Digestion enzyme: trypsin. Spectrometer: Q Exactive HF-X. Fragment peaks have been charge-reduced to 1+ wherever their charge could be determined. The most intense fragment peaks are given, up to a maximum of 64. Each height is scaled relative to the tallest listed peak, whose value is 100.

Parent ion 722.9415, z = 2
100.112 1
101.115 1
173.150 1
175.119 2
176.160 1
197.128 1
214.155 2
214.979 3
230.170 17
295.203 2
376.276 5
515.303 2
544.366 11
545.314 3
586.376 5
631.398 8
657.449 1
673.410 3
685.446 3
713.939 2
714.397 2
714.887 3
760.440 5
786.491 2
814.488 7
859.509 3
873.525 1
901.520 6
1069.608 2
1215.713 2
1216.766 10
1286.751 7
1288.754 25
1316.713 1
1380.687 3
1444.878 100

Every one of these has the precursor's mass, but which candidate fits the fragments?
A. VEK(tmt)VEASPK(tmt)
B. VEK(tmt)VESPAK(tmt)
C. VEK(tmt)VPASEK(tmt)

Candidate B, VEK(tmt)VESPAK(tmt).

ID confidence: 0.99
Peak identities: whole tag at 230.170, y1 at 376.276, y3 at 544.366, b3 at 586.376, y4 at 631.398, a4 at 657.449, y8++ at 673.410, b4 at 685.446, p-H2O++ at 713.939, y5 at 760.440, a5 at 786.491, b5 at 814.488, y6 at 859.509, a6 at 873.525, b6 at 901.520, b8 at 1069.608, y7 at 1216.766, p at 1444.878